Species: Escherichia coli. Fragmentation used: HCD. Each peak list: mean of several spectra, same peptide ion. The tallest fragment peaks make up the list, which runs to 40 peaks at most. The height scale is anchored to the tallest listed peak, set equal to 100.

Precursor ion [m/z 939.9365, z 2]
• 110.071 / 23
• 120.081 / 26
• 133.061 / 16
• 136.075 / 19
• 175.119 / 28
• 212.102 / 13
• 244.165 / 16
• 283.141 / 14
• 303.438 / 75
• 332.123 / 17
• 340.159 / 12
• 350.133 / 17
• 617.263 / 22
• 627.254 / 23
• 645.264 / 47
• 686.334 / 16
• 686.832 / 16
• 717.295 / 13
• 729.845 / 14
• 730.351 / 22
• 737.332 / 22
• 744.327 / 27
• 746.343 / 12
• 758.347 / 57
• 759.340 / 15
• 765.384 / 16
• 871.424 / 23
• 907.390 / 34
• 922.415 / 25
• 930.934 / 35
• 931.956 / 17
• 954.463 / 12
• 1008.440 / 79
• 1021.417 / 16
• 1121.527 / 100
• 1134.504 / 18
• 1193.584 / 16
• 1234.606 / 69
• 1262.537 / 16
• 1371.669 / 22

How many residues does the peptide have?
Number of residues: 16.

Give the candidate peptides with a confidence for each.
1) DSFASHLLTYGGEYYR, probability 99%

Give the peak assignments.
m/z 110.07: imm(H)
m/z 120.08: imm(F)
m/z 136.08: imm(Y)
m/z 175.12: y(1)
m/z 332.12: b(3)-H2O
m/z 350.13: b(3)
m/z 617.26: a(6)
m/z 627.25: b(6)-H2O
m/z 645.26: b(6)
m/z 686.33: y(11)²⁺
m/z 686.83: y(11)²⁺ iso1
m/z 729.85: y(12)²⁺
m/z 730.35: a(7)
m/z 744.33: y(6)
m/z 758.35: b(7)
m/z 759.34: b(7) iso1
m/z 765.38: y(13)²⁺
m/z 871.42: b(8)
m/z 907.39: y(7)
m/z 930.93: parent-H2O²⁺
m/z 954.46: b(9)-H2O
m/z 1008.44: y(8)
m/z 1121.53: y(9)
m/z 1234.61: y(10)
m/z 1371.67: y(11)

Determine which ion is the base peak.
Assignment for m/z 1121.527: y(9), i.e. the last 9 residues (LTYGGEYYR), charge 1+.